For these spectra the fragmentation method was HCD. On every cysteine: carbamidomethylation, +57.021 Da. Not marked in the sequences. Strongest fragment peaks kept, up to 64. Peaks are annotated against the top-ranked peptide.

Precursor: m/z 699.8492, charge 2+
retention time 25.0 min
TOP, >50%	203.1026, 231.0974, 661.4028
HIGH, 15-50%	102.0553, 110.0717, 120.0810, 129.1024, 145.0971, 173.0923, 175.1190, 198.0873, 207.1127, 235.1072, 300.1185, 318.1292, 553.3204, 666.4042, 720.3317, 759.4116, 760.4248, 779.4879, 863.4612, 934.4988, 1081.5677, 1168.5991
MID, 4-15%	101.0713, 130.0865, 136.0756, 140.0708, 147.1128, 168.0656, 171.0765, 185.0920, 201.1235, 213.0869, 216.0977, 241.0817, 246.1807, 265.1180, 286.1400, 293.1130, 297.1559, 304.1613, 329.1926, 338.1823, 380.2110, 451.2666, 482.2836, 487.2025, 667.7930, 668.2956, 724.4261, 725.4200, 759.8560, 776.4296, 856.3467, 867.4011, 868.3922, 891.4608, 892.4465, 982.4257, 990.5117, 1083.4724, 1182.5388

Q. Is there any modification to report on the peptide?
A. No reportable modification.

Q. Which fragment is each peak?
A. {"175.1190": "y1+ +R", "338.1823": "y2+ +Y", "451.2666": "y3+ +L", "661.4028": "y5+ +PI", "776.4296": "y6+ +D", "863.4612": "y7+ +S", "934.4988": "y8+ +A", "1081.5677": "y9+ +F", "1168.5991": "y10+ +S", "231.0974": "b2+ +TE", "318.1292": "b3+ +S", "213.0869": "b2-H2O+", "300.1185": "b3-H2O+", "203.1026": "a2+", "207.1127": "internal SF-CO", "235.1072": "internal SF", "102.0553": "imm. E", "120.0810": "imm. F", "136.0756": "imm. Y"}

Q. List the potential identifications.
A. TESFASDPILYR
Certainty: very strong, 99%
Close rivals: nothing close